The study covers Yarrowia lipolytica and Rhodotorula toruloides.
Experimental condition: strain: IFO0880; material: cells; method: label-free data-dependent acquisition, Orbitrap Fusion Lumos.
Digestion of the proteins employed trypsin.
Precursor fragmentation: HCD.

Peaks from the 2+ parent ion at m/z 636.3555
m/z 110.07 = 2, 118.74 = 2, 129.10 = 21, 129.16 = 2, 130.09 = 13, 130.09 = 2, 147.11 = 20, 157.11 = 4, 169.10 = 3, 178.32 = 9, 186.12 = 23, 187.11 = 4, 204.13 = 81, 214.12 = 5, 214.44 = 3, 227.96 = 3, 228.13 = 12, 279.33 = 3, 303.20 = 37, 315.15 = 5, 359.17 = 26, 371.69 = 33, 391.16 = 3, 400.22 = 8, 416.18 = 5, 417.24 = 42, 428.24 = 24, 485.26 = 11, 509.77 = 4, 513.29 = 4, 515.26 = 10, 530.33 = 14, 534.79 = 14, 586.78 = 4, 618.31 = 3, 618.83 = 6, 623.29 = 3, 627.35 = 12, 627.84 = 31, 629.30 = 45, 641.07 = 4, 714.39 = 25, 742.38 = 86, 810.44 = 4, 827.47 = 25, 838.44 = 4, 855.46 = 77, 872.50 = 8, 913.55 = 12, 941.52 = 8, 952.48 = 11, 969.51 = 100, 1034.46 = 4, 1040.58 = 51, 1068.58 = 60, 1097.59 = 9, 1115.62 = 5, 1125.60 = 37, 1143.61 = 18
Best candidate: RSDGVNIINVGK (confidence 99%)
PTMs: none; Precursor error: -2.3 ppm; Matched intensity: 91%; Protein: Small ribosomal subunit protein uS2 (FGENESH: predicted gene_3.346, A0A061AVR2); Neutral mass: 1270.696 Da; Residues the ladder does not order: R1-D3
Matched peaks:
mz,ion
147.11,y1
204.13,y2
303.20,y3
417.24,y4
530.33,y5
913.55,y9
359.17,b3
416.18,b4
515.26,b5
629.30,b6
315.15,b6^2
742.38,b7
371.69,b7^2
855.46,b8
428.24,b8^2
969.51,b9
485.26,b9^2
1068.58,b10
534.79,b10^2
1125.60,b11
129.10,y1-18
130.09,y1-17
186.12,y2-18
187.11,y2-17
400.22,y4-17
1097.59,y11-18
838.44,b8-17
952.48,b9-17
714.39,a7
827.47,a8
941.52,a9
1040.58,a10
627.35,p-18^2
627.84,p-17^2
214.12,VN internal
228.13,NI internal